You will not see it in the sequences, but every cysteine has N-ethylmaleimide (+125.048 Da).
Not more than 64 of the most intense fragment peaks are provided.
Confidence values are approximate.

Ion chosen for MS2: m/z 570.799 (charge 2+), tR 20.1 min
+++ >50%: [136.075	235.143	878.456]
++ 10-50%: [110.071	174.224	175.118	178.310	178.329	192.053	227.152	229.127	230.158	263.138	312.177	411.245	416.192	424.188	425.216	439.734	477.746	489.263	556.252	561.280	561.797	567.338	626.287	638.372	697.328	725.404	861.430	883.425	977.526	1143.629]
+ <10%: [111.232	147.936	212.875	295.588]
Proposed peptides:
- YVH[Oxidation]SAGVVHR, 0.90
Modified residues: oxidation on H3
Chemical formula: C50H77N17O14
Calculated monoisotopic mass: 1139.5836 Da
Bond coverage: 8 of 9
Identified fragments:
110.071 → Imm-H
136.075 → Imm-Y
175.118 → y1
235.143 → a2
263.138 → b2
312.177 → y2
411.245 → y3
416.192 → b3
439.734 → y8^2
489.263 → y9^2
556.252 → b5-18
561.797 → p-18^2
567.338 → y5
638.372 → y6
725.404 → y7
861.430 → y8-17
878.456 → y8
977.526 → y9

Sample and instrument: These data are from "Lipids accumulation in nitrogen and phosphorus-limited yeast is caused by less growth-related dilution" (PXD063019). Species listed for the study: Yarrowia lipolytica and Rhodotorula toruloides. Sample conditions: strain: IFO0880; material: cells; method: label-free data-dependent acquisition, Orbitrap Fusion Lumos. The protease here was trypsin. Ion dissociation was performed by HCD.